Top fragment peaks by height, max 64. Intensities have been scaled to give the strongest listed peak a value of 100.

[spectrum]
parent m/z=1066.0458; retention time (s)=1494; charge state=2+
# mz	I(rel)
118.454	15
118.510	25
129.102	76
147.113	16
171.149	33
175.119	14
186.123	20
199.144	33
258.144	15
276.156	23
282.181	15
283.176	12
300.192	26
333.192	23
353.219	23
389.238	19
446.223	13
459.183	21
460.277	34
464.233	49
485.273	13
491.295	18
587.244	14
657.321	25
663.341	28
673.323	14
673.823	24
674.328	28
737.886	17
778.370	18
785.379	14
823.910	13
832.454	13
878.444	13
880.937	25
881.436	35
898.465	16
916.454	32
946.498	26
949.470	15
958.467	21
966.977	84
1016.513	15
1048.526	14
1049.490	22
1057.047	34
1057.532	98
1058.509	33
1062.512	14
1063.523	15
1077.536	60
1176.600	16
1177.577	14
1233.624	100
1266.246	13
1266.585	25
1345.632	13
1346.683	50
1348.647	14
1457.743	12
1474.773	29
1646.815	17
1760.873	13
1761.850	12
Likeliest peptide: VVTANGDQLGVMNTRDALEK
Match probability: 0.99
Modifications: none
Calculated mass: 2130.0739 Da
Error: +1.5 ppm
Intensity explained: 63%
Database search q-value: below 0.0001
Protein: Translation initiation factor IF-3 (infC, B2UMJ5)
Neutral mass: 2130.077 Da
Order taken from the database: G6-D7, T14-D16
Matched peaks: 129.10 = y1-H2O; 147.11 = y1; 171.15 = a2; 199.14 = b2; 258.14 = y2-H2O; 276.16 = y2; 282.18 = b3-H2O; 300.19 = b3; 353.22 = b4-H2O; 389.24 = y3; 460.28 = y4; 485.27 = b5; 657.32 = b7; 737.89 = y13 2+; 785.38 = b8; 823.91 = y15 2+; 832.45 = y7; 880.94 = y16 2+; 881.44 = b9-NH3; 898.47 = b9; 916.45 = y17 2+; 946.50 = y8; 958.47 = y18-NH3 2+; 966.98 = y18 2+; 1016.51 = y19 2+; 1057.05 = p-H2O 2+; 1057.53 = p-NH3 2+; 1077.54 = y9; 1176.60 = y10; 1233.62 = y11; 1457.74 = y13-NH3; 1474.77 = y13; 1646.82 = y15; 1760.87 = y16

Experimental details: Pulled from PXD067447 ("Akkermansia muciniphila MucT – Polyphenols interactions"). Origin (species): Akkermansia muciniphila ATCC BAA-835. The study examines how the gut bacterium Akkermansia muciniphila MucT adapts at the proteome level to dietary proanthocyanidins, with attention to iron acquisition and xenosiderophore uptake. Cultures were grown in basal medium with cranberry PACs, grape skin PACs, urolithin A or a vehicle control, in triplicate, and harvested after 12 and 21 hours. Conditions of this sample: strain: MucT (ATCC BAA-835); material: cells; medium: basal medium; treatment: vehicle control; time: 12 h. Cleavage enzyme: trypsin. Instrument: Orbitrap Exploris 480; fragmentation: HCD.